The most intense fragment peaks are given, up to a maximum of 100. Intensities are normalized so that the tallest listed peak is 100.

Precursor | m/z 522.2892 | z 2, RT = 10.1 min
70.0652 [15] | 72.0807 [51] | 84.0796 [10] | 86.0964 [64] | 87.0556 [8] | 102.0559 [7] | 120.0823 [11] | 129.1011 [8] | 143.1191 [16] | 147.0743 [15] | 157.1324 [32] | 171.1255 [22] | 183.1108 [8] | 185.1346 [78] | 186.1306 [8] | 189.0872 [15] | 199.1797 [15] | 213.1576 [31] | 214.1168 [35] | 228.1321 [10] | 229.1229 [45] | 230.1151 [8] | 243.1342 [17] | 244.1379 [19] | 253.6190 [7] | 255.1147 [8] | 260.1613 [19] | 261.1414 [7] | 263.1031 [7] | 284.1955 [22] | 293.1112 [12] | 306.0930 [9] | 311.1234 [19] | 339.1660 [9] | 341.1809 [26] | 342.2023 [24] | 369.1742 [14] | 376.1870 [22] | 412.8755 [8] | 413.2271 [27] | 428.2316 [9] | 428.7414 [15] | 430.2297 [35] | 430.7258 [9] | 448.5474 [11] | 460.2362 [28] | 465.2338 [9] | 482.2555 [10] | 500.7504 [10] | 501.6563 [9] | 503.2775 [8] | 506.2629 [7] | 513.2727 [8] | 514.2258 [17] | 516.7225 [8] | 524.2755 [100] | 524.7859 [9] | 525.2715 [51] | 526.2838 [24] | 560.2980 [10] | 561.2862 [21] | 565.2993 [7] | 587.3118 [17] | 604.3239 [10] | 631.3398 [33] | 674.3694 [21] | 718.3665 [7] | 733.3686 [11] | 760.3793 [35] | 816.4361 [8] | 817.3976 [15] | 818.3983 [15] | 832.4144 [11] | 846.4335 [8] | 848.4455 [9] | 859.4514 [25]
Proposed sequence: ALVEAGADAVK (firm, 99%)
Chemical formula: C45H78N12O16
Error: -1.9 ppm
Explained intensity: 26%
Backbone bonds with an ion: 5 of 10
From protein: Inosine-5'-monophosphate dehydrogenase (guaB, G4SUH9)
Residues: 284-294
Taxon: Methylotuvimicrobium alcaliphilum
Neutral mass: 1042.564 Da
Peak annotations: 72.0807 -> imm(V), 84.0796 -> imm(K-NH3), 86.0964 -> imm(L/I), 102.0559 -> imm(E), 129.1011 -> y(1)-H2O, 157.1324 -> a(2), 284.1955 -> b(3), 342.2023 -> internal LVE, 430.2297 -> y(9)++, 503.2775 -> y(5), 560.2980 -> y(6), 631.3398 -> y(7), 760.3793 -> y(8), 859.4514 -> y(9)

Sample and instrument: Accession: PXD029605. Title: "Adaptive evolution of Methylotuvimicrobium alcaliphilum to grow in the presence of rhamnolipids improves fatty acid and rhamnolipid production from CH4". The analysed material came from Methylotuvimicrobium alcaliphilum 20Z. Sample conditions: material: cells; medium: Pi medium with methane. Enzyme: trypsin. The peptides were measured on 6550 iFunnel Q-TOF LC/MS.